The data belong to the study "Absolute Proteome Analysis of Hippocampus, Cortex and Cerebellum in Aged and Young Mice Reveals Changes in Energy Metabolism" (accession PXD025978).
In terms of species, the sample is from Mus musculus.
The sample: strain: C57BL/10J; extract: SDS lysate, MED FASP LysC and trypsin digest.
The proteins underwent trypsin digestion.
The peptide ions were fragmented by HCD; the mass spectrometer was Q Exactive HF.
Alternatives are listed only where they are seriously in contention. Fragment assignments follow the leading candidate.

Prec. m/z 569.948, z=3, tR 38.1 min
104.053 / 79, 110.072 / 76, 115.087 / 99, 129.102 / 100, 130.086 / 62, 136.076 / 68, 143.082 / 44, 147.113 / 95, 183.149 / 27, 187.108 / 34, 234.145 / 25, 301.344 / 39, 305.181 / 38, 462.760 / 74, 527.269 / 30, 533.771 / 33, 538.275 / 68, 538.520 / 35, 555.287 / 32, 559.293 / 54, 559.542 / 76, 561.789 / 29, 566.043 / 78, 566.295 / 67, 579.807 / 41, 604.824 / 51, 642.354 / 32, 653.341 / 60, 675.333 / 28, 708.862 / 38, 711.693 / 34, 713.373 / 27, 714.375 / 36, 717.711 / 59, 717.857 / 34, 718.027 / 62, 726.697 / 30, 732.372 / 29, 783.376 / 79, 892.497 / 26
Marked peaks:
  147.113 y1
  305.181 y3
  642.354 y6
  892.497 y8
  579.807 y10(2+)
  653.341 y11(2+)
  717.857 y12(2+)
  783.376 y13(2+)
  143.082 b2
  129.102 y1-18
  130.086 y1-17
  708.862 y12-18(2+)
  115.087 a2
  104.053 M immonium
  110.072 H immonium
Peptide candidates:
#1 AAMEFHEHLHSIGTK (0.99)
PTMs: none
Molecular formula: C75H114N22O22S
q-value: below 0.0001
From protein: Inactive phospholipase C-like protein 2 (Plcl2, Q8K394)
Position in protein: 1032-1046
Organism: Mus musculus
Precursor neutral mass: 1706.822 Da
Order not shown by the fragments: H6-E7, H8-L9, H10-I12, G13-T14